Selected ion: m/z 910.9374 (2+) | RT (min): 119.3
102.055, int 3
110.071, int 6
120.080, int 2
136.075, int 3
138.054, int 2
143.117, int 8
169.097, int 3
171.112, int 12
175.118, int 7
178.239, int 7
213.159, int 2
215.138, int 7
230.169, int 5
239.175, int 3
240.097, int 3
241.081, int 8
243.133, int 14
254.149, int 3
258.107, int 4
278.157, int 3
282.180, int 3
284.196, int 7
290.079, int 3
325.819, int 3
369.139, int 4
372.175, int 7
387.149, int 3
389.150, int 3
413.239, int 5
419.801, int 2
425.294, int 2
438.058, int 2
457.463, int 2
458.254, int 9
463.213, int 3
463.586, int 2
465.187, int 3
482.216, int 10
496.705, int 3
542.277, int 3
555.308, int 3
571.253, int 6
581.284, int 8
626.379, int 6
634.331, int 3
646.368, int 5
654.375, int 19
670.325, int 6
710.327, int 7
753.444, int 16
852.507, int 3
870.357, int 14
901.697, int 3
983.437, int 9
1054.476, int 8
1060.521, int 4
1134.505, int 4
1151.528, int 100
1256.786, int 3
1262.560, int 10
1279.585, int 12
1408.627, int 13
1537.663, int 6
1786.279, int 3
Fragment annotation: 175.118 y1; 482.216 y3; 581.284 y4; 710.327 y5; 870.357 y6; 983.437 y7; 1054.476 y8; 1151.528 y9; 1279.585 y10; 1408.627 y11; 1537.663 y12; 171.112 b2; 284.196 b3; 413.239 b4; 542.277 b5; 465.187 y3-NH3; 1134.505 y9-NH3; 1262.560 y10-NH3; 143.117 a2; 169.097 internal PA; 213.159 internal VI; 215.138 internal IE-CO; 240.097 internal EQ-H2O; 243.133 internal IE; 258.107 internal EQ; 282.180 internal PAL; 290.079 internal C(cam)E; 369.139 internal EEQ-H2O; 372.175 internal IEE; 387.149 internal EEQ; 389.150 internal C(cam)EV; 571.253 internal PALC(cam)E; 102.055 E immonium; 120.080 F immonium
Sequence: AVIEEQPALC(cam)EVFC(cam)R
Confidence: firm
Modified residues: carbamidomethylation on C10 and carbamidomethylation on C14 | Formula: C78H125N21O25S2 | Explained intensity: 69% | Cleavages seen: 12 of 14 | Protein: Glutathione hydrolase (GGT1, A0ABI7Z0N0) | Location: 182-196 | Protein's organism: Felis catus

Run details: Derived from Felis catus. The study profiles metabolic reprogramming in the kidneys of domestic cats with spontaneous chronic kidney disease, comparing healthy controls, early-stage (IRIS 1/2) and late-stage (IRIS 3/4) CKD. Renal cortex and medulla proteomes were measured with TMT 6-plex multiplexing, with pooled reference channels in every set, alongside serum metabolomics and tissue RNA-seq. Experimental condition: material: kidney cortex. The protease here was trypsin. Instrument used: Orbitrap Fusion Lumos.